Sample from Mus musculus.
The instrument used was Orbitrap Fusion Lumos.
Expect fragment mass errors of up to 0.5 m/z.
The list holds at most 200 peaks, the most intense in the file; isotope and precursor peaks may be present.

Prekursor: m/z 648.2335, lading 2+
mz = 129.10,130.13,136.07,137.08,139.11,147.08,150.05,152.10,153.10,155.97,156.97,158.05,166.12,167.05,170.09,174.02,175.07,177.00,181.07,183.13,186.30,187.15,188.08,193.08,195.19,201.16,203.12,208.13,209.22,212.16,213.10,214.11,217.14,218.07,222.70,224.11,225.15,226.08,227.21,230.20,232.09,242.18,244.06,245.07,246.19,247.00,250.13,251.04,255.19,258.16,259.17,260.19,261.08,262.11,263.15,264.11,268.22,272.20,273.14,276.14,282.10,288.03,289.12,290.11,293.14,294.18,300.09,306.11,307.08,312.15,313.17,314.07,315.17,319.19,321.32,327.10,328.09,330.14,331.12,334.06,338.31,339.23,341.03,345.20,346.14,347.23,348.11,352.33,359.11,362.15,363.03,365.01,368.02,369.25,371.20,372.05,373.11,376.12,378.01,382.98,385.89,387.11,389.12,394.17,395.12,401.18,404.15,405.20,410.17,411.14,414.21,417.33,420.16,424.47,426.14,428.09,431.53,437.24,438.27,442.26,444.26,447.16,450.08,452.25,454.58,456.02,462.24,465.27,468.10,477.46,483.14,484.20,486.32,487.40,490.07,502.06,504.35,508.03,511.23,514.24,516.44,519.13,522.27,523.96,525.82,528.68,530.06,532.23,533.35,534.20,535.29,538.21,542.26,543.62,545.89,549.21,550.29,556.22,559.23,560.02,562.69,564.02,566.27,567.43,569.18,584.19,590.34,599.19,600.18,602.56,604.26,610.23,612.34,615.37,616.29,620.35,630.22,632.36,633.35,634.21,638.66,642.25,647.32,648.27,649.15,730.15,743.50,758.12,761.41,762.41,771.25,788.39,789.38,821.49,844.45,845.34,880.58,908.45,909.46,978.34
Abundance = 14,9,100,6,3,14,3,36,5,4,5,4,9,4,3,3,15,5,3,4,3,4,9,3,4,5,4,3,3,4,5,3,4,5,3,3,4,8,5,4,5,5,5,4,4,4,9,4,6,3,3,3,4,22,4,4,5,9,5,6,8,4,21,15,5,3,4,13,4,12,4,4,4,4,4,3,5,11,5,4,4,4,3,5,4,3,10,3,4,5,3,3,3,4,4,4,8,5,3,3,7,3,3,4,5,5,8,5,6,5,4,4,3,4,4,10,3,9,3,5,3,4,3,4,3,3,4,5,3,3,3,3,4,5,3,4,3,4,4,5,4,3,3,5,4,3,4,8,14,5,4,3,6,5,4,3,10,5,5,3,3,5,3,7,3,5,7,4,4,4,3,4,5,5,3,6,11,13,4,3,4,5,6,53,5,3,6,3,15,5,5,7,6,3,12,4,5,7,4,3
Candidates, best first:
#1 GS[Phospho]YM[Oxidation]EVEDNR: 99%
Elemental formula: C48H75N14O24PS
Calculated monoisotopic mass: 1294.4537 Da
Precursor error: -1.0 ppm
Intensity explained: 18%
Cleavages seen: 6 of 9
Organism: Mus musculus
Marked peaks: 136.07: Imm-Y | 175.07: y1 | 225.15: b2 | 272.20: y2-NH3 | 289.12: y2 | 437.24: b4-H3PO4 | 438.27: b4-H3PO4 isotope | 533.35: y4 | 534.20: y4 isotope | 566.27: b5-H3PO4 | 632.36: y5 | 633.35: y5 isotope | 761.41: y6 | 762.41: y6 isotope